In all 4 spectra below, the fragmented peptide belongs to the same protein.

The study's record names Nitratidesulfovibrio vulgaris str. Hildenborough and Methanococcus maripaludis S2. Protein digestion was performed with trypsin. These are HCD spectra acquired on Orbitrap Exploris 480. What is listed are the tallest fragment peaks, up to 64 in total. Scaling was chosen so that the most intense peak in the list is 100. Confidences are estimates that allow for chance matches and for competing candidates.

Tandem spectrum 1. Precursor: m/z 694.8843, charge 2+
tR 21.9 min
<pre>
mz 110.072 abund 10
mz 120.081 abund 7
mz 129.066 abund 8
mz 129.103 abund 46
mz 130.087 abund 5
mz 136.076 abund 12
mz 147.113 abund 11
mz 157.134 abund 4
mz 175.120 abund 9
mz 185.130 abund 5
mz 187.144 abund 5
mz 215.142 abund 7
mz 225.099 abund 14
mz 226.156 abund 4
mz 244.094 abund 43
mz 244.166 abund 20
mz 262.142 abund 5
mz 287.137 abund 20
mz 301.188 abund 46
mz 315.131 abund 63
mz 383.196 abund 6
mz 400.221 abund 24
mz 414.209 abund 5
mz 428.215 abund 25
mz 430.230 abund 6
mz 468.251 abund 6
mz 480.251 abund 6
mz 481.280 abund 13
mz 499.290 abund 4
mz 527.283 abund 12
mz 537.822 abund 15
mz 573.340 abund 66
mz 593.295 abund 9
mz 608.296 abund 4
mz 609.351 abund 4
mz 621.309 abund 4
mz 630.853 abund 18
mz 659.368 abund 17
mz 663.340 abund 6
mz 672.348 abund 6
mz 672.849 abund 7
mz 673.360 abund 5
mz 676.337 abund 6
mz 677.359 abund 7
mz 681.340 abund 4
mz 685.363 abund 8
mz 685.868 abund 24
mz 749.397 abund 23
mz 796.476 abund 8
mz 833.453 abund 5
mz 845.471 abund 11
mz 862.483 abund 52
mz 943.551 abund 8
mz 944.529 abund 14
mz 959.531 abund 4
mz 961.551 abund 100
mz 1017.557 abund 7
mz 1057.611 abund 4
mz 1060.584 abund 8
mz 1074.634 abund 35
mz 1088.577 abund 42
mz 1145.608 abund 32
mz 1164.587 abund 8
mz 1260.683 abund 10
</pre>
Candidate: AGDAIVIRYEGPK (99%)
Identified fragments:
147.113  y1
244.166  y2
301.188  y3
430.230  y4
593.295  y5
749.397  y6
862.483  y7
961.551  y8
481.280  y8 2+
1074.634  y9
537.822  y9 2+
573.340  y10 2+
630.853  y11 2+
659.368  y12 2+
129.066  b2
244.094  b3
315.131  b4
428.215  b5
527.283  b6
796.476  b8
959.531  b9
1088.577  b10
1145.608  b11
129.103  y1-H2O
130.087  y1-NH3
226.156  y2-H2O
944.529  y8-NH3
1057.611  y9-NH3
287.137  a4
400.221  a5
499.290  a6
1060.584  a10
157.134  int AI-CO
185.130  int AI
136.076  immonium Y

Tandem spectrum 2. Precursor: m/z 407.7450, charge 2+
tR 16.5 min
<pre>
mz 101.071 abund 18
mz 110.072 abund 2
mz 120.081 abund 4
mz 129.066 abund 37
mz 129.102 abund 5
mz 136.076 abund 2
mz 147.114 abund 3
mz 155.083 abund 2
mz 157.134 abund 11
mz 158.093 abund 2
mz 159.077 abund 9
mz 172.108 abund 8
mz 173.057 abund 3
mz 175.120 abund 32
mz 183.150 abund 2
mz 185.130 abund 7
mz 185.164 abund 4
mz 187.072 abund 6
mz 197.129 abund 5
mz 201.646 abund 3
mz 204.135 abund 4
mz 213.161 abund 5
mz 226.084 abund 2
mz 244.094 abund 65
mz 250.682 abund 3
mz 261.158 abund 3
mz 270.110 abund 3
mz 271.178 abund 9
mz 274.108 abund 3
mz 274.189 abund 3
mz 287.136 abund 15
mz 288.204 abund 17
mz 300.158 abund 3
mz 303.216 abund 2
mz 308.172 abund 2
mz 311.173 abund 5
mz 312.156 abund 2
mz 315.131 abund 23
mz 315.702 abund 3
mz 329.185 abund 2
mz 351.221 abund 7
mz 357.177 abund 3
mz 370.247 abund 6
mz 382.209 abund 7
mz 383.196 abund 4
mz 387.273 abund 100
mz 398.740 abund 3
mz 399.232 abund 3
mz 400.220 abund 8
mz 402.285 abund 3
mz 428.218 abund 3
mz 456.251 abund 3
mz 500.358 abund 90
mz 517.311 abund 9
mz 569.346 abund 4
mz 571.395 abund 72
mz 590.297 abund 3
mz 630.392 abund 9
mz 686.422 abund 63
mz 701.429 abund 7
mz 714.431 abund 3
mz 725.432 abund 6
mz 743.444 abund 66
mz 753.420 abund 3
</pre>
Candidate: AGDAIVIR (99%)
Identified fragments:
175.120  y1
288.204  y2
387.273  y3
500.358  y4
250.682  y4 2+
571.395  y5
686.422  y6
743.444  y7
129.066  b2
244.094  b3
315.131  b4
428.218  b5
158.093  y1-NH3
271.178  y2-NH3
370.247  y3-NH3
725.432  y7-H2O
226.084  b3-H2O
101.071  a2
287.136  a4
400.220  a5
398.740  precursor-H2O 2+
399.232  precursor-NH3 2+
157.134  int AI-CO
159.077  int DA-CO
173.057  int GD
185.130  int AI
185.164  int IV-CO
187.072  int DA
213.161  int IV
300.158  int DAI
357.177  int GDAI

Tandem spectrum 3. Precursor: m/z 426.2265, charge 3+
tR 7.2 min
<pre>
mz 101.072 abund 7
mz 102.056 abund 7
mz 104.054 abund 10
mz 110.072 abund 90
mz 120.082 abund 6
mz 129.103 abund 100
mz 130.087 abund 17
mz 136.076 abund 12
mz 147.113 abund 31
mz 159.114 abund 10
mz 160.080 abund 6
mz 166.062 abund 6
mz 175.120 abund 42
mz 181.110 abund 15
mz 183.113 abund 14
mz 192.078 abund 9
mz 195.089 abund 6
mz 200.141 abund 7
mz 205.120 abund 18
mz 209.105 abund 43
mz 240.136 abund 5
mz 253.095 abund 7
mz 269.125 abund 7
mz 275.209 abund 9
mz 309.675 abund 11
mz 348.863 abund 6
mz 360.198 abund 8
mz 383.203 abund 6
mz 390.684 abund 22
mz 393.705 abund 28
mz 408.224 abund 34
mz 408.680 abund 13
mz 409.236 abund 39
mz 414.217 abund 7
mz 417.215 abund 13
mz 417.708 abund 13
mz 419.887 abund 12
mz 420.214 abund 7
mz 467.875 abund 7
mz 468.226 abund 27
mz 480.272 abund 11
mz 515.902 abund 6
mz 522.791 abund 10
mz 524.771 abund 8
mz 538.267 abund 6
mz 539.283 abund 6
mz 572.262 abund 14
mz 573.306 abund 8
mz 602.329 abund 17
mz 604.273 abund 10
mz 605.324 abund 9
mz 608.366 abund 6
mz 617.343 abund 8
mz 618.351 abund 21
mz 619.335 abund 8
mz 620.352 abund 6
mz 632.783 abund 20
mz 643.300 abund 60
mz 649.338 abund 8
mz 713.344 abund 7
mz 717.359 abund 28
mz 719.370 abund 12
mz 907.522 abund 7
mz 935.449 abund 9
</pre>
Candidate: MTHGLEKAPHR (99%)
Identified fragments:
175.120  y1
409.236  y3
205.120  y3 2+
480.272  y4
608.366  y5
907.522  y8
522.791  y9 2+
348.863  y9 3+
360.198  y6-H2O 2+
102.056  immonium E
104.054  immonium M
110.072  immonium H

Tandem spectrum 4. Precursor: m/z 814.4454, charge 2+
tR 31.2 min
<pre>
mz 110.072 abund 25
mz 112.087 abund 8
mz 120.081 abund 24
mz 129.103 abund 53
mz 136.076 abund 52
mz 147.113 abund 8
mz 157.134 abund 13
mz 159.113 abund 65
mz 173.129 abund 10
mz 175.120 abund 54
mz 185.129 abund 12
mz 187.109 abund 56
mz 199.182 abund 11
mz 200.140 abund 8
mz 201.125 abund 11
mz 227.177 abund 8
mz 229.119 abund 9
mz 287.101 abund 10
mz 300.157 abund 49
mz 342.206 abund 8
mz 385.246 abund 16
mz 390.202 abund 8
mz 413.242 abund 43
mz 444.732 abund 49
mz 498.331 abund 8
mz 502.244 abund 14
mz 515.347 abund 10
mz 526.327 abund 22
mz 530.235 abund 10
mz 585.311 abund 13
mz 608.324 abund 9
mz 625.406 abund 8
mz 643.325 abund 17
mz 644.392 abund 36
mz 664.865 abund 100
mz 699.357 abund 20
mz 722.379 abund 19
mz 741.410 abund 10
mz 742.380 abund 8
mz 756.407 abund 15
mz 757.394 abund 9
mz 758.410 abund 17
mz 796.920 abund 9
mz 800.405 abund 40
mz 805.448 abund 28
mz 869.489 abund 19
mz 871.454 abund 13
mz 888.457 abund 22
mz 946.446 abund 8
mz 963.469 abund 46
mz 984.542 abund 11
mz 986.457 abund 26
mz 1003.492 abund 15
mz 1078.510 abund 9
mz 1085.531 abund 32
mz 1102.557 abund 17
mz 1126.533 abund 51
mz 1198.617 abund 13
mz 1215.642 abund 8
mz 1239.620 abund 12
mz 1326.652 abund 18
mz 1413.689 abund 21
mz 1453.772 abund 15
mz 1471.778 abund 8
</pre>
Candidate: ALDLLVDEDELARR (99%)
Identified fragments:
175.120  y1
515.347  y4
644.392  y5
888.457  y7
444.732  y7 2+
1003.492  y8
502.244  y8 2+
1102.557  y9
1215.642  y10
608.324  y10 2+
664.865  y11 2+
722.379  y12 2+
185.129  b2
300.157  b3
413.242  b4
526.327  b5
1453.772  b13
741.410  y6-H2O
742.380  y6-NH3
986.457  y8-NH3
1085.531  y9-NH3
1198.617  y10-NH3
157.134  a2
385.246  a4
498.331  a5
199.182  int LL-CO
201.125  int LD-CO
227.177  int LL
229.119  int LD
342.206  int LDL
112.087  immonium R-NH3

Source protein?
Dihydroxy-acid dehydratase (ilvD, Q725Q1, Nitratidesulfovibrio vulgaris).

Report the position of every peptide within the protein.
MTHGLEKAPHR (6-16), AGDAIVIR (425-432), AGDAIVIRYEGPK (425-437), ALDLLVDEDELARR (508-521).

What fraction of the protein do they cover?
38 of 554 residues (7%).